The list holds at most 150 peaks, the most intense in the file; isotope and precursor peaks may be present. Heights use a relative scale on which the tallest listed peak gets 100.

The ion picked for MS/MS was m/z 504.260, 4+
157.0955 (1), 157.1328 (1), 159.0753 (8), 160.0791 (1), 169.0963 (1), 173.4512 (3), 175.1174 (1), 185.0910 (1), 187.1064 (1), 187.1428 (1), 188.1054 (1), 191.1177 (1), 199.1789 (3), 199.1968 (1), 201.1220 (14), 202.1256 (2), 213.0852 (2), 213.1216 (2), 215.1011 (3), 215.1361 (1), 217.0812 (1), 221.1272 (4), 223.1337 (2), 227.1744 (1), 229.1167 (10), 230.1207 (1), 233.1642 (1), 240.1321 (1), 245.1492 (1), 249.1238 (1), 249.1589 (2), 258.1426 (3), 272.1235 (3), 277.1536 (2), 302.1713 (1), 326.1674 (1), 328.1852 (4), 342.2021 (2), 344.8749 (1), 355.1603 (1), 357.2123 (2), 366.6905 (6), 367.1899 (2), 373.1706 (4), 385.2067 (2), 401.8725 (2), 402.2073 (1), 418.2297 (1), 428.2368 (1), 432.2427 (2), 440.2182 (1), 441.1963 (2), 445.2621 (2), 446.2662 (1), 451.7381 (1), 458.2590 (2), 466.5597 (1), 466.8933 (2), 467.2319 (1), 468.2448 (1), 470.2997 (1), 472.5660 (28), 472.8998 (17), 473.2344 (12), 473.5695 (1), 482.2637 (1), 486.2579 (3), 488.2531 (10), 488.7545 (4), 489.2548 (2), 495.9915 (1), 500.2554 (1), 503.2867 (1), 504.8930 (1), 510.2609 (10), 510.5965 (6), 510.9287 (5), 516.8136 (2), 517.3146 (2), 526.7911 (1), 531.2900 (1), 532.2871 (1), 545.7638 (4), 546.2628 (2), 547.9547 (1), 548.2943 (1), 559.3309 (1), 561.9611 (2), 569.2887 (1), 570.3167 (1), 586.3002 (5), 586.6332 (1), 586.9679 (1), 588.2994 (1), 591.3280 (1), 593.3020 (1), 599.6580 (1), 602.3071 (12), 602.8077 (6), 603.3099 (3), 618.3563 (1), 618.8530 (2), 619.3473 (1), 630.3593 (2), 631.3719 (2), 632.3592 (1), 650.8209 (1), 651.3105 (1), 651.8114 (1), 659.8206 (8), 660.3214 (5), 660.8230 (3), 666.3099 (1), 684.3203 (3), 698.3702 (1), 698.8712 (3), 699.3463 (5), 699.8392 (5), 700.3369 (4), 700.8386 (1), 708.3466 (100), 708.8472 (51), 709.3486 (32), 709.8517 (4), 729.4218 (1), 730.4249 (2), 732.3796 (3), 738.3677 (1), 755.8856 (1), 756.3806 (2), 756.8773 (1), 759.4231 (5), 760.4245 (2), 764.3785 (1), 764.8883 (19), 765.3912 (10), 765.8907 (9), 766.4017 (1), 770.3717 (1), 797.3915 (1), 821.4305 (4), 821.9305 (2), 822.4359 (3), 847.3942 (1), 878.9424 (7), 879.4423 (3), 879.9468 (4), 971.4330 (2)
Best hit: TGVDILPDLDKDATDRNR (confidence 99%)
Modifications: none | Monoisotopic mass: 2013.0127 Da | Matched intensity: 87% | Backbone bonds with an ion: 13 of 17 | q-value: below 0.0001 | Precursor neutral mass: 2013.011 Da
Annotation:
  708.3466 y12^2+
  708.8472 y12^2+ M+1
  709.3486 y12^2+ M+2
  472.5660 y12^3+
  764.8883 y13^2+
  472.8998 y12^3+ M+1
  201.1220 int DI-28
  602.3071 y10^2+
  473.2344 y12^3+ M+2
  488.2531 y8^2+
  510.2609 y13^3+
  765.3912 y13^2+ M+1
  229.1167 int DI
  765.8907 y13^2+ M+2
  659.8206 y11^2+
  159.0753 b2
  878.9424 y15^2+
  602.8077 y10^2+ M+1
  366.6905 y6^2+
  510.5965 y13^3+ M+1
  699.8392 y12-17^2+
  699.3463 y12-18^2+
  586.3002 y15^3+
  660.3214 y11^2+ M+1
  510.9287 y13^3+ M+2
  488.7545 y8^2+ M+1
  879.9468 y15^2+ M+2
  545.7638 y9^2+
  821.4305 y14^2+
  373.1706 b4
  700.3369 y12-17^2+ M+1
  709.8517 y12^2+ M+3
  328.1852 int VDI
  272.1235 int GVD
  732.3796 y6
  199.1789 int IL-28
  684.3203 int PDLDKD
  258.1426 b3
  660.8230 y11^2+ M+2
  603.3099 y10^2+ M+2
  879.4423 y15^2+ M+1
  215.1011 int VD
  486.2579 b5
  822.4359 y14^2+ M+2
  458.2590 a5
  367.1899 y6^2+ M+1
  445.2621 y3
  821.9305 y14^2+ M+1
  385.2067 int GVDI
  401.8725 y10^3+
  202.1256 int DI-28 M+1
  756.3806 y13-17^2+
  342.2021 int DIL
  489.2548 y8^2+ M+2
  441.1963 int PDLD
  223.1337 y3^2+
  213.0852 int PD
  546.2628 y9^2+ M+1
  357.2123 int LDK
  586.9679 y15^3+ M+2
  651.3105 y11-17^2+
  230.1207 int DI M+1
  187.1064 int VD-28
  547.9547 y14^3+
  473.5695 y12^3+ M+3
  157.0955 int GV
  227.1744 int IL
  755.8856 y13-18^2+
  548.2943 y14^3+ M+1
  756.8773 y13-17^2+ M+1
  651.8114 y11-17^2+ M+1
  593.3020 y10-18^2+
  650.8209 y11-18^2+
  468.2448 b5-18
  175.1174 y1
  847.3942 y7
  446.2662 y3 M+1
  440.2182 y11^3+
  355.1603 b4-18
  700.8386 y12-17^2+ M+2
  240.1321 b3-18
  185.0910 int PD-28
  402.2073 y10^3+ M+1
  586.6332 y15^3+ M+1
  428.2368 y3-17
  569.2887 int PDLDK
  217.0812 int TD
  160.0791 b2 M+1

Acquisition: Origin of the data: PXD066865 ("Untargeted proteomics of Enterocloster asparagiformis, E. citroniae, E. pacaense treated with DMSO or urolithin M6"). The sample: material: cell lysate; treatment: vehicle (DMSO); time: 4 h. Proteolysis: trypsin. Spectrometer: Orbitrap Fusion.